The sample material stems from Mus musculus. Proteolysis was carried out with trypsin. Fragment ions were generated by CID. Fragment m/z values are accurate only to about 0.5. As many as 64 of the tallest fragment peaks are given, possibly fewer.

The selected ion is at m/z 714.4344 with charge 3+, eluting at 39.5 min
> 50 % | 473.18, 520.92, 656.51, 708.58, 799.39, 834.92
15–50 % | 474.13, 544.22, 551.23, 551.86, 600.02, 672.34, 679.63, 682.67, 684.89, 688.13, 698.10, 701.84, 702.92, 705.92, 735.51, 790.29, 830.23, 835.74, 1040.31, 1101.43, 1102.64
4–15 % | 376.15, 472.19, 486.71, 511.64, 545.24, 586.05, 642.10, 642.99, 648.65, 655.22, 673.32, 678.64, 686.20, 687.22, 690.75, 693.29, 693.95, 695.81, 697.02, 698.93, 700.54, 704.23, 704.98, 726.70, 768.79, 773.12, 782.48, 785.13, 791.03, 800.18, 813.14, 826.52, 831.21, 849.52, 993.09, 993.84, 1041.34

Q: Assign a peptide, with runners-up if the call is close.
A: [TMT6plex]-K[TMT6plex]LANSEPIGTQAPK[TMT6plex] (confidence 99%)

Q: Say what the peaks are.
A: 376.15: y1+ | 472.19: y7++ | 473.18: y2+ | 474.13: y2+ M+1 | 486.71: b5++ | 520.92: y8++ | 544.22: y3+ | 545.24: y3+ M+1 | 551.23: b6++ | 600.02: b7++ | 655.22: y4-NH3+ | 656.51: b8++ | 672.34: y4+ or a2+ | 684.89: b9++ | 700.54: b2+ | 708.58: p-H2O+++ | 735.51: b10++ | 768.79: y13-H2O++ | 773.12: y5+ | 790.29: b11-H2O++ | 799.39: b11++ | 830.23: y6+ | 831.21: y6+ M+1 | 834.92: b12++ | 1040.31: y8+ | 1041.34: y8+ M+1 | 1101.43: b6+